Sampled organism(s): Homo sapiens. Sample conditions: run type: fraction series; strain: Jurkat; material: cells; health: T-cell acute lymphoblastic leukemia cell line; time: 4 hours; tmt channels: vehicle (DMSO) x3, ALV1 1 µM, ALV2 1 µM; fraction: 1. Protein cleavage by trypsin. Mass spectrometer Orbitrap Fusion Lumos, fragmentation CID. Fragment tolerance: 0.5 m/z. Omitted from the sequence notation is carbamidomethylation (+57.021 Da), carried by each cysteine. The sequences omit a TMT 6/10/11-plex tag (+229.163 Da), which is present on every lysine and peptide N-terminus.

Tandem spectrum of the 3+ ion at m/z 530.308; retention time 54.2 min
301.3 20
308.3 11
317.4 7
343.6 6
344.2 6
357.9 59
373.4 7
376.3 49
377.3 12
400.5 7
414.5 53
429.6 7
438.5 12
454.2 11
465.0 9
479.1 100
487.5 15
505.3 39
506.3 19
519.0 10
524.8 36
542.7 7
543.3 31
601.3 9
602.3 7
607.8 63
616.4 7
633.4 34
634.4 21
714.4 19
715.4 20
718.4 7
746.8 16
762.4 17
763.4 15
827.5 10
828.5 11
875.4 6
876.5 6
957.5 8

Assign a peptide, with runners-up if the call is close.
SHFLLEQEK
Est. probability: 99%

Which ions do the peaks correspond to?
301.3 (b3^2+), 357.9 (b4^2+), 376.3 (y1), 377.3 (y1 isotope), 414.5 (b5^2+), 438.5 (y5^2+), 454.2 (b2), 479.1 (b6^2+), 505.3 (y2), 543.3 (b7^2+), 601.3 (b3), 607.8 (b8^2+), 616.4 (y3-17), 633.4 (y3), 714.4 (b4), 762.4 (y4), 827.5 (b5), 875.4 (y5)

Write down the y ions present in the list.
y1, y2, y3, y4 and y5.

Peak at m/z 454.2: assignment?
The identity of the m/z 454.2 peak is b2: the first 2 residues (SH), charge 1+.

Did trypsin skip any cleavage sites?
Missed cleavages: none.